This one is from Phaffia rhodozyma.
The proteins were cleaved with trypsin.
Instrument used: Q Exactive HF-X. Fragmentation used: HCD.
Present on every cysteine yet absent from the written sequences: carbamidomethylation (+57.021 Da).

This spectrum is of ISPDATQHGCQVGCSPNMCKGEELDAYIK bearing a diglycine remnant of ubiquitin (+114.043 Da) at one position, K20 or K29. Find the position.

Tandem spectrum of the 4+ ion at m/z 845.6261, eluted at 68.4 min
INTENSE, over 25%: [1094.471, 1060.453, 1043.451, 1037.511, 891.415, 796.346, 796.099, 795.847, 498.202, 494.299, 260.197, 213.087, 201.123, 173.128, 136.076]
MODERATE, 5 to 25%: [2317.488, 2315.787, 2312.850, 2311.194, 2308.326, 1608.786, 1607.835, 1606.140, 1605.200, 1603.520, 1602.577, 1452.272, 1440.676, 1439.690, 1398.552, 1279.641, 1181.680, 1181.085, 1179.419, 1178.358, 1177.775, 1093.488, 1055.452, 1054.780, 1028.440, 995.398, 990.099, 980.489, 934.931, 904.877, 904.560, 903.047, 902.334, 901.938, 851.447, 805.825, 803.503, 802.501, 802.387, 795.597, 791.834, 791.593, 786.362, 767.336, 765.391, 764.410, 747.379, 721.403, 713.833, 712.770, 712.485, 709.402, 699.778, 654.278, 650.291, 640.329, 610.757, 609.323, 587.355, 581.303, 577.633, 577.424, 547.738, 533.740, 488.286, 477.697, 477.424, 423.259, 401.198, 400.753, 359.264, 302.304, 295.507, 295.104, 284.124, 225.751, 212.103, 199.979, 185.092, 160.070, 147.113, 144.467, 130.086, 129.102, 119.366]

The peptide is ISPDATQHGCQVGCSPNMCK(+114.04)GEELDAYIK, with the modification on K20. Evidence: y2 at 260.197, y4 at 494.299 and y9 at 1037.511. Fits K20. Does not fit K29.

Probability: 99%
Assignments:
173.13 a2
201.12 b2
1037.51 y9
796.35 y27^4 iso3
795.85 y27^4 iso1
891.42 y14^2
260.20 y2
494.30 y4
1043.45 y17^2
136.08 imm(Y)
796.10 y27^4 iso2
1060.45 y27^3
129.10 y1-H2O
851.45 y7
423.26 y3
147.11 y1
1279.64 y10
795.60 y27^4
284.12 internal PDA
609.32 y5
640.33 y10^2
1439.69 y11
130.09 y1-NH3
650.29 internal PDATQH
980.49 y8
934.93 y15^2